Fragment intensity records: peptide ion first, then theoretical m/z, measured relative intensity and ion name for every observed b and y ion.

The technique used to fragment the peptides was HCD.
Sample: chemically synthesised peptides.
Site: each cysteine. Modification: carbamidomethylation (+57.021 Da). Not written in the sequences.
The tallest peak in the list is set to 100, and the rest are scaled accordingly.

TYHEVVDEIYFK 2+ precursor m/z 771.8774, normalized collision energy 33
ion 147.113: 54 [y1]
ion 294.181: 74 [y2]
ion 402.177: 75 [b3]
ion 457.245: 56 [y3]
ion 531.220: 39 [b4]
ion 570.329: 13 [y4]
ion 630.288: 23 [b5]
ion 639.822: 100 [y10^2+]
ion 699.371: 10 [y5]
ion 721.354: 9 [y11^2+]
ion 729.357: 14 [b6]
ion 814.398: 18 [y6]
ion 844.384: 9 [b7]
ion 913.467: 29 [y7]
ion 973.426: 38 [b8]
ion 1012.535: 43 [y8]
ion 1086.510: 26 [b9]
ion 1141.578: 47 [y9]
ion 1249.573: 6 [b10]
ion 1278.636: 15 [y10]

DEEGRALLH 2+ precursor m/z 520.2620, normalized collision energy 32
ion 156.077: 100 [y1]
ion 245.077: 9 [b2]
ion 269.161: 12 [y2]
ion 329.643: 1 [b6^2+]
ion 333.706: 5 [y6^2+]
ion 398.227: 6 [y7^2+]
ion 453.282: 1 [y4]
ion 462.749: 10 [y8^2+]
ion 587.242: 4 [b5]
ion 658.279: 8 [b6]
ion 666.405: 9 [y6]
ion 771.363: 30 [b7]
ion 795.447: 12 [y7]
ion 884.447: 73 [b8]

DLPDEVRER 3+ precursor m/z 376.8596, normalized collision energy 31
ion 175.119: 15 [y1]
ion 229.118: 5 [b2]
ion 280.169: 22 [y4^2+]
ion 304.162: 4 [y2]
ion 344.690: 43 [y5^2+]
ion 402.204: 28 [y6^2+]
ion 450.730: 100 [y7^2+]
ion 460.263: 1 [y3]
ion 559.331: 2 [y4]
ion 688.374: 2 [y5]
ion 803.401: 3 [y6]

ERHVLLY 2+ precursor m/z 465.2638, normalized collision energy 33
ion 182.081: 43 [y1]
ion 261.643: 24 [b4^2+]
ion 286.151: 8 [b2]
ion 295.165: 20 [y2]
ion 318.185: 28 [b5^2+]
ion 374.727: 6 [b6^2+]
ion 423.210: 46 [b3]
ion 522.278: 85 [b4]
ion 635.362: 100 [b5]
ion 748.446: 20 [b6]

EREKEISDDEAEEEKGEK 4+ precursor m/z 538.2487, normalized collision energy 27
ion 147.113: 14 [y1]
ion 295.661: 14 [y5^2+]
ion 333.177: 14 [y3]
ion 336.669: 29 [b5^2+]
ion 360.182: 14 [y6^2+]
ion 393.211: 43 [b6^2+]
ion 460.222: 29 [y8^2+]
ion 494.241: 14 [b8^2+]
ion 524.743: 14 [y9^2+]
ion 543.289: 29 [b4]
ion 551.754: 43 [b9^2+]
ion 582.257: 29 [y10^2+]
ion 590.314: 14 [y5]
ion 616.276: 43 [b10^2+]
ion 639.770: 29 [y11^2+]
ion 651.794: 29 [b11^2+]
ion 668.627: 29 [b17^3+]
ion 672.331: 14 [b5]
ion 683.286: 100 [y12^2+]
ion 716.315: 14 [b12^2+]
ion 719.357: 29 [y6]
ion 739.828: 29 [y13^2+]